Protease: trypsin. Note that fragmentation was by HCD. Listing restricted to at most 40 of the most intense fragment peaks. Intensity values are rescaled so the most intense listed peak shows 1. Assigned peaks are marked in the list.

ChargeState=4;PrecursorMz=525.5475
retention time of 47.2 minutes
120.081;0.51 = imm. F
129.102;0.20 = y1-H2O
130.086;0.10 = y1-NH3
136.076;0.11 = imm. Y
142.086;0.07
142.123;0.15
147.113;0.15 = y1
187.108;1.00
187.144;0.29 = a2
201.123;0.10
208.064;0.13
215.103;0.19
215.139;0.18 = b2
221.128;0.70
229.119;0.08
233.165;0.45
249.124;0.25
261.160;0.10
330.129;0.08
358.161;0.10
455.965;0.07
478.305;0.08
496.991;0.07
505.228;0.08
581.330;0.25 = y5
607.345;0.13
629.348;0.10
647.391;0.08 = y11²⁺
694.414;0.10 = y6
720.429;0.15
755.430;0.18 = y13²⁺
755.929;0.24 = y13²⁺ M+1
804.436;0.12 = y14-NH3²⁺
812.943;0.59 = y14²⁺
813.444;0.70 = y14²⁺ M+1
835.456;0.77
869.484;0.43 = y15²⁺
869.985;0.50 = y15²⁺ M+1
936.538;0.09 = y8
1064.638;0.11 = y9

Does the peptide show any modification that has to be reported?
No, none.

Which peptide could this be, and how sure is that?
ITFIDSETKKELLGTYIK (confidence 0.99)

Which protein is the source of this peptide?
Serine/threonine-protein kinase 35 (STK35, Q8TDR2), residues 451 to 468.

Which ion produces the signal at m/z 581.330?
The peak at m/z 581.330 is assigned to y5, which represents the last 5 residues (GTYIK), charge 1+.

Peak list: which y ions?
y1, y5, y6, y8, y9, y11, y13, y14 and y15.

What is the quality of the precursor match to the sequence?
Calculated m/z: 525.5463; error: +2.2 ppm.